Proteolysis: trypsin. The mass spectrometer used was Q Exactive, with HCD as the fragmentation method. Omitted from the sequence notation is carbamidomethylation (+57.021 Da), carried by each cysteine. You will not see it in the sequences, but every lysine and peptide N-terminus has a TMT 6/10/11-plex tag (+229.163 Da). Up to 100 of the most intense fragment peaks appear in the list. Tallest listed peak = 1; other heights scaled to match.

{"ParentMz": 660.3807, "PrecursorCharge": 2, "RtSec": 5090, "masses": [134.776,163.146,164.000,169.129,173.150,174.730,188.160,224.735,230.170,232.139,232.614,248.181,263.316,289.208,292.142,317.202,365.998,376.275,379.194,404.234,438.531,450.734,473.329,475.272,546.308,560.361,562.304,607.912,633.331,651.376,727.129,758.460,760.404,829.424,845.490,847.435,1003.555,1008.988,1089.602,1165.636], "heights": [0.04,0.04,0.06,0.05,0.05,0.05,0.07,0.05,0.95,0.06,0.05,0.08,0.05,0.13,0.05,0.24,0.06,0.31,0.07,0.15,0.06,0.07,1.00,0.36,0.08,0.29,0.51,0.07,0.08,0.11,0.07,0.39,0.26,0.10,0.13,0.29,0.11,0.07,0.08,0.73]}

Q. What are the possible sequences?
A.
- SSASPTSPK (confidence 99%)

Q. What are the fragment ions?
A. 230.170: tag ion, 289.208: a1, 317.202: b1, 376.275: y1, 404.234: b2, 473.329: y2, 475.272: b3, 560.361: y3, 562.304: b4, 651.376: precursor-H2O++, 758.460: y5, 760.404: b6, 829.424: b7-H2O, 845.490: y6, 847.435: b7, 1003.555: y8

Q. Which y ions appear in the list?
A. y1, y2, y3, y5, y6 and y8.

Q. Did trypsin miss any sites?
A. No site was missed.

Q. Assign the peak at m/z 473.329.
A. m/z 473.329 is due to y2, that is, the last 2 residues (PK), charge 1+.